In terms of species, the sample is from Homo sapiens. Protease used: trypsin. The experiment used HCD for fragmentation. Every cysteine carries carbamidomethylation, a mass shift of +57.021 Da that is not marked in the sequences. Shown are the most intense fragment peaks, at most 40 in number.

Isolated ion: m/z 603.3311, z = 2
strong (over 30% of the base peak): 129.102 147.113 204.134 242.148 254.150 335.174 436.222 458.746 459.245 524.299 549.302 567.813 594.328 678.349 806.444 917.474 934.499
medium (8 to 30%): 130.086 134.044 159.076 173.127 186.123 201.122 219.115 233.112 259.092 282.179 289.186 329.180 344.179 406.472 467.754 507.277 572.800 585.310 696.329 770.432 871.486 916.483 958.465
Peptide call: ASLQKELTMGK
Chance of being right: 99%
Calculated monoisotopic mass: 1204.6486 Da
Error: -0.8 ppm
Bonds covered: 10 of 10
From protein: Solute carrier family 22 member 6 (SLC22A6, Q4U2R8)
Location: 311-321
Identified fragments: 806.444: y7, 204.134: y2, 678.349: y6, 567.813: y10^2, 594.328: precursor-H2O^2, 129.102: y1-H2O, 934.499: y8, 524.299: y9^2, 436.222: y4, 254.150: b3-H2O, 335.174: y3, 147.113: y1, 459.245: y8-NH3^2, 458.746: y8-H2O^2, 549.302: y5, 917.474: y8-NH3, 242.148: int(LQ), 159.076: b2, 201.122: int(SL), 173.127: int(SL-CO), 329.180: b6^2, 130.086: y1-NH3, 186.123: y2-H2O, 467.754: y8^2, 344.179: int(ELT), 871.486: b8, 770.432: b7, 916.483: y8-H2O